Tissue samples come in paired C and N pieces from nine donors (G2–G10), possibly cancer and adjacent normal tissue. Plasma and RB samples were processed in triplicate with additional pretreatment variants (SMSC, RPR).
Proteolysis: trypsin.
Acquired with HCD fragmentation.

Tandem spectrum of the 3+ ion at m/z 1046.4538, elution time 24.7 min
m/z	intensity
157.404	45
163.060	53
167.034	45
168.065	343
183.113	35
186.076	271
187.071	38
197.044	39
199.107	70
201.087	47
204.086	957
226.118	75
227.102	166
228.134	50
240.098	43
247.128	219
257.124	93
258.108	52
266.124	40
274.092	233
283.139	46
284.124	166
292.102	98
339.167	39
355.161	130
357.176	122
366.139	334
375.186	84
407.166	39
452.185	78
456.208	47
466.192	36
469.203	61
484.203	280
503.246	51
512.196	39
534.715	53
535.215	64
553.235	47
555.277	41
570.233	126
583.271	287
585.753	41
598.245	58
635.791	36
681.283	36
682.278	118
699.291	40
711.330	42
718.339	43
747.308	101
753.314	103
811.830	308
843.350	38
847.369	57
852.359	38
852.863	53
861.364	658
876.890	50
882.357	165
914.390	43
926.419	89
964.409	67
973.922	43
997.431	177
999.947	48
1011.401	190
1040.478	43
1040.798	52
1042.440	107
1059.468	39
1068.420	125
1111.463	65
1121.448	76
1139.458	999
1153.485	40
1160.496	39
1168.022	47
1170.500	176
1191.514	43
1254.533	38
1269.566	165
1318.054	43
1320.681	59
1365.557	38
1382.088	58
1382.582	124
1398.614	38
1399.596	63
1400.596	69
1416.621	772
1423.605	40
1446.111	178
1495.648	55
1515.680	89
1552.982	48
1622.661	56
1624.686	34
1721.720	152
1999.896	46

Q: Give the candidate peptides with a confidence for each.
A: GAHGETEAEEGAPEGAEVPQGGEETSGAQQVE
Certainty: confident

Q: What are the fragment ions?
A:
187.071,int GE
199.107,int PE-CO
201.087,int EA
226.118,int PQ
227.102,int PE
228.134,int QV
240.098,int EGA-H2O
247.128,y2
257.124,int QQ
258.108,int EGA
266.124,b3
283.139,int PQG
284.124,int PEG
355.161,int EGAP
357.176,y3-H2O
375.186,y3
452.185,b5
469.203,int PQGGE
484.203,int PEGAE
503.246,y4
534.715,b11^2+
535.215,b11^2+ isotope
553.235,b6
570.233,b12^2+
583.271,int PEGAEV
598.245,int PQGGEE
682.278,b7
718.339,y7
747.308,b16^2+
753.314,b8
811.830,b17^2+
852.359,b18-H2O^2+
852.863,b18-H2O^2+ isotope
861.364,b18^2+
882.357,b9
973.922,b20^2+
1011.401,b10
1068.420,b11
1111.463,a12
1121.448,b12-H2O
1139.458,b12
1191.514,y12
1318.054,b28^2+
1365.557,b14
1382.088,b29^2+
1382.582,b29^2+ isotope
1398.614,y14-H2O
1399.596,y14-NH3
1400.596,y14-NH3 isotope
1416.621,y14
1446.111,b30^2+
1495.648,b31^2+
1515.680,y15
1622.661,b17
1721.720,b18

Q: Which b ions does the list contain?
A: b3, b5, b6, b7, b8, b9, b10, b11, b12, b14, b16, b17, b18, b20, b28, b29, b30 and b31.

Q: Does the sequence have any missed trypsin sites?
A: No, none.